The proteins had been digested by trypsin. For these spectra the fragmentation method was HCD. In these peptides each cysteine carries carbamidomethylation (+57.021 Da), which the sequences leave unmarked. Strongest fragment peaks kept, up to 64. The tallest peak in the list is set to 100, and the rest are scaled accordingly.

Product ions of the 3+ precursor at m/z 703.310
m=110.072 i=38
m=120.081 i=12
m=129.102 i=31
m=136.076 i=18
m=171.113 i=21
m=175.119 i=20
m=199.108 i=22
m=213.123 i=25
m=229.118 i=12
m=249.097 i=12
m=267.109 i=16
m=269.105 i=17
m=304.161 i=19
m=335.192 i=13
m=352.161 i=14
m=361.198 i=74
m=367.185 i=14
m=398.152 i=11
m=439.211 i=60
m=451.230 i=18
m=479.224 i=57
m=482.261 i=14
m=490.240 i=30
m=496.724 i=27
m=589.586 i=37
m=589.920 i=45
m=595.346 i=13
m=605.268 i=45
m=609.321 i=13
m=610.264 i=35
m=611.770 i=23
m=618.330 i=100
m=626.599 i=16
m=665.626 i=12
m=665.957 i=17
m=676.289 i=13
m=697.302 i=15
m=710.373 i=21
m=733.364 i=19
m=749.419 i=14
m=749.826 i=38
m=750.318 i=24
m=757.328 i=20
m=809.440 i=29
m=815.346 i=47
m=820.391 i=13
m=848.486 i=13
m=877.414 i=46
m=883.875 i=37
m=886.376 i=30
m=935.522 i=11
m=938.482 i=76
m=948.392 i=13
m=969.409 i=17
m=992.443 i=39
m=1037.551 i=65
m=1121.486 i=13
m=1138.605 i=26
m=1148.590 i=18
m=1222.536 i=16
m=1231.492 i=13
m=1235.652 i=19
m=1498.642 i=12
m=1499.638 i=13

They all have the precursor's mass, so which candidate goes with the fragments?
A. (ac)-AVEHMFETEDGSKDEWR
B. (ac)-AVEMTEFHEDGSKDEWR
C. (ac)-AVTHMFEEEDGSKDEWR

Answer: A ((ac)-AVEHMFETEDGSKDEWR).

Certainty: probable
Ion assignments:
ion	m/z
imm H	110.072
imm F	120.081
y1	175.119
b2	213.123
internal VE	229.118
internal EH-H2O	249.097
internal EH	267.109
internal HM	269.105
y2	361.198
y5^2+	367.185
internal EHM	398.152
y7^2+	439.211
a4	451.230
b4	479.224
y3	490.240
y8^2+	496.724
y14^3+	589.586
y14^3+ iso1	589.920
y4	605.268
b5	610.264
y10^2+	611.770
y16^3+	665.626
y16^3+ iso1	665.957
y11^2+	676.289
precursor-H2O^3+	697.302
y5	733.364
y12^2+	749.826
b6	757.328
y13^2+	815.346
y6	820.391
y7	877.414
y14^2+	883.875
b7	886.376
y15^2+	948.392
b8-H2O	969.409
y8	992.443
y9	1121.486
y10	1222.536
b10	1231.492
y12	1498.642
y12 iso1	1499.638